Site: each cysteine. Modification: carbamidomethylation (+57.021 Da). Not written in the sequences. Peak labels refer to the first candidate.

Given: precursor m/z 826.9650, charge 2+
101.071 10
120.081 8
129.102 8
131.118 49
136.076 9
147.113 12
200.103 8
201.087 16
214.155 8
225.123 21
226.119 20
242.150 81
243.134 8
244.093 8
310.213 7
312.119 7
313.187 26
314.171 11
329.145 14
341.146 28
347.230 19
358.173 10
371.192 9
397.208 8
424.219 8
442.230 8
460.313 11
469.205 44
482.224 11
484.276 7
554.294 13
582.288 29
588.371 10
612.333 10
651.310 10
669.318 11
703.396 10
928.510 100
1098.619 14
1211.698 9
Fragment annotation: 147.113 y1+, 347.230 y3+, 460.313 y4+, 588.371 y5+, 703.396 y6+, 928.510 y8+, 1098.619 y10+, 1211.698 y11+, 242.150 b2+, 313.187 b3+, 442.230 b4+, 612.333 b6+, 129.102 y1-H2O+, 225.123 b2-NH3+, 424.219 b4-H2O+, 214.155 a2+, 200.103 int. QA, 201.087 int. AE, 226.119 int. PQ, 243.134 int. EL, 244.093 int. QD, 314.171 int. AEL, 329.145 int. QAE, 341.146 int. PQD, 371.192 int. AELG, 469.205 int. PQDQ, 582.288 int. PQDQI, 669.318 int. PQDQIS, 101.071 immonium Q
First choice: LQAELGIPQDQISIK
Probability: 99%
Modifications: none
Monoisotopic mass: 1651.9145 Da
Precursor error: +0.6 ppm
Backbone bonds with an ion: 11 of 14
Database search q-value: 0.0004

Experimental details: Species sampled: Rattus norvegicus. Sample details: method: nanoLC-MS/MS, data-dependent acquisition, label-free. Proteolysis: trypsin.